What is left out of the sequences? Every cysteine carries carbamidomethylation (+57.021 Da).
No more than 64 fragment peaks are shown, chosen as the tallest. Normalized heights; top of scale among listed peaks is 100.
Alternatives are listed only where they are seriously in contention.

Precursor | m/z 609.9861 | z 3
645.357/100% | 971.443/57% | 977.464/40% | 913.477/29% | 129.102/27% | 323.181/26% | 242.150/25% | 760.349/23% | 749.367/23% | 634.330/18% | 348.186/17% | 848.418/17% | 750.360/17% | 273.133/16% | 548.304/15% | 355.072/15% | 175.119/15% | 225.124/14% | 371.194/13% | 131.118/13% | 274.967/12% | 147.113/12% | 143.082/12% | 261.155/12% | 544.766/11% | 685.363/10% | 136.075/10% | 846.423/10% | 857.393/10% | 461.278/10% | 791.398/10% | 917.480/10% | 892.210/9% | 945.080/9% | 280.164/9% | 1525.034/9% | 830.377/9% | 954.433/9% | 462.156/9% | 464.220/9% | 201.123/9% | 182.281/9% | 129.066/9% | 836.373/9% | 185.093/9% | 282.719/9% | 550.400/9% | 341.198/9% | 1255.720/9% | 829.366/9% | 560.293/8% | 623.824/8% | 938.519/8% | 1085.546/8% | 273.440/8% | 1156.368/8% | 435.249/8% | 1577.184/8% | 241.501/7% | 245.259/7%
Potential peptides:
  AASGTKEDPNLVPSISNK | 99%
Modified residues: none
Elemental formula: C77H130N22O29
Error: -0.5 ppm
Bond coverage: 9 of 17
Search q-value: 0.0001
Measured neutral mass: 1826.936 Da
Order not shown by the fragments: S3-D8, L11-V12, S14-I15
Fragment matches: 129.102 [y1-H2O+]; 143.082 [b2+]; 147.113 [y1+]; 261.155 [y2+]; 323.181 [y6++]; 348.186 [y3+]; 548.304 [y5+]; 645.357 [y6+]; 760.349 [b8+]; 857.393 [b9+]; 971.443 [b10+]

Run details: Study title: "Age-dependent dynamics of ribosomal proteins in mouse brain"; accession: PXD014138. organism=Mus musculus. The sample: strain: CD-1 IGS. Cleaved with trypsin. The instrument was Orbitrap Fusion.